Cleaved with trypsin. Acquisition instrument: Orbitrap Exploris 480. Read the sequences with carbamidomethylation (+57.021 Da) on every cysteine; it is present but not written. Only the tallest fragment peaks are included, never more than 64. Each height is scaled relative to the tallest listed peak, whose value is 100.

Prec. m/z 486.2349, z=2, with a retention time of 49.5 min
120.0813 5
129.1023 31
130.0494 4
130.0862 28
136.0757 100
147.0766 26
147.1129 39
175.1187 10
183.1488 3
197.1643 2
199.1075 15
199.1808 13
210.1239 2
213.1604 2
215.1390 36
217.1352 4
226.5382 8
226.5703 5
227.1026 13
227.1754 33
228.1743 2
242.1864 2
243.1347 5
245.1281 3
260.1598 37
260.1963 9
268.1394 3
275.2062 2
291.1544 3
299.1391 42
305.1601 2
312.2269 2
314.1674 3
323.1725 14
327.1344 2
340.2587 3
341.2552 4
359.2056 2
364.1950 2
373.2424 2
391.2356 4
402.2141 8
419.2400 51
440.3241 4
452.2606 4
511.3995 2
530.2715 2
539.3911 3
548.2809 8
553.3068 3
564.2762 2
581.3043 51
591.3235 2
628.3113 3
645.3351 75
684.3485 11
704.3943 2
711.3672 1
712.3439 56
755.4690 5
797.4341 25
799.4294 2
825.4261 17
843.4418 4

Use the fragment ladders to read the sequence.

Precursor (2+) at m/z 486.2349: neutral mass 970.455 Da.

The y series goes from the C-terminus, and its starting value is water plus a proton (19.018):
y1 175.1187: +156.1009 = R
y3 419.2400: +244.1213 = a gap that may be F + P, or L/I + M (this step gives no order)
y4 548.2809: +129.0409 = E
y5 645.3351: +97.0542 = P
End of the y ladder to MH+: 326.13 = a mass that would fit Y + Y

From these steps alone: <gap 326.13>PE<gap 244.1213>R.

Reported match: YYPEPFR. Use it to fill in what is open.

326.13 = YY (calculated 326.127)
244.1213 = PF (calculated 244.121)
Its calculated mass is 970.455 Da, and the precursor gives 970.455.

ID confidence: fairly high, 95%
Assignments: 120.0813 F immonium | 136.0757 Y immonium | 175.1187 y1 | 299.1391 a2 | 305.1601 y2-17 | 314.1674 y5-18^2 | 323.1725 y5^2 | 327.1344 b2 | 402.2141 y3-17 | 419.2400 y3 | 530.2715 y4-18 | 548.2809 y4 | 628.3113 y5-17 | 645.3351 y5